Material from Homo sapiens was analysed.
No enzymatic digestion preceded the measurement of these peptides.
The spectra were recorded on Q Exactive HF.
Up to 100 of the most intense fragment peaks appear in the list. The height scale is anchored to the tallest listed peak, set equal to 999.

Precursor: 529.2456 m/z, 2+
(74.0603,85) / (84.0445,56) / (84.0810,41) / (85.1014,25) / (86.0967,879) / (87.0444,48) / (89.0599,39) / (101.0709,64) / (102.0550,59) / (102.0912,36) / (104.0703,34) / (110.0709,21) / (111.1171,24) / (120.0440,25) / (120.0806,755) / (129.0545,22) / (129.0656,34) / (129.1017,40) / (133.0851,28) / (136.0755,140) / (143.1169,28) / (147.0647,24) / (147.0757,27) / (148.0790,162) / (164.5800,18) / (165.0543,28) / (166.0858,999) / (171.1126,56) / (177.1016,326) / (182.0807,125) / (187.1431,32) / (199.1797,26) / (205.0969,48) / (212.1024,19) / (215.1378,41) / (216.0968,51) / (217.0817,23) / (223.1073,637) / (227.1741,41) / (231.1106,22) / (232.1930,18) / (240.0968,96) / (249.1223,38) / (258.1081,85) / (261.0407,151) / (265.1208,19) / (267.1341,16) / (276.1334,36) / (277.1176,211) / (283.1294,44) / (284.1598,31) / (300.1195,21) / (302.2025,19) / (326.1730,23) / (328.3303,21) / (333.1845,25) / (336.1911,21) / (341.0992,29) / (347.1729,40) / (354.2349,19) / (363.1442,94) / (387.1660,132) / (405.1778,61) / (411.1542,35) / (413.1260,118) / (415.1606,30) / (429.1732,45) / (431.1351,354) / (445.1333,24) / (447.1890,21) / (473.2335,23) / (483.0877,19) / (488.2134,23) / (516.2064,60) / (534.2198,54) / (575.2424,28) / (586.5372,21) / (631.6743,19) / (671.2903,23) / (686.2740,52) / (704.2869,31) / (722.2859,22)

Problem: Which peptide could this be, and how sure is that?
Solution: EQFESTIGF
Certainty: firm
Not ruled out: none

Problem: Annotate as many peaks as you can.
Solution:
- y1, 166.0858
- imm. L/I, 86.0967
- imm. F, 120.0806
- y2, 223.1073
- int FE, 277.1176
- y1-H2O, 148.0790
- b3-H2O, 387.1660
- b2-H2O, 240.0968
- b2, 258.1081
- imm. T, 74.0603
- imm. Q, 101.0709
- b3, 405.1778
- b4-H2O, 516.2064
- a1, 102.0550
- imm. E-H2O, 84.0445
- int IG, 171.1126
- b4, 534.2198
- y2-H2O, 205.0969
- int TI, 215.1378
- int FE-CO, 249.1223
- int QF, 276.1334
- int TI-CO, 187.1431
- b6-H2O, 704.2869
- int IG-CO, 143.1169
- int ES, 217.0817
- y3, 336.1911

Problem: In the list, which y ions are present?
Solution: y1, y2 and y3.

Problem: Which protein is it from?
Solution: Band 4.1-like protein 1 (EPB41L1, Q9H4G0), residues 344 to 352; number of other genes with the same peptide: 2.

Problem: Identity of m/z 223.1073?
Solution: Assignment for m/z 223.1073: y2, i.e. the last 2 residues (GF), charge 1+.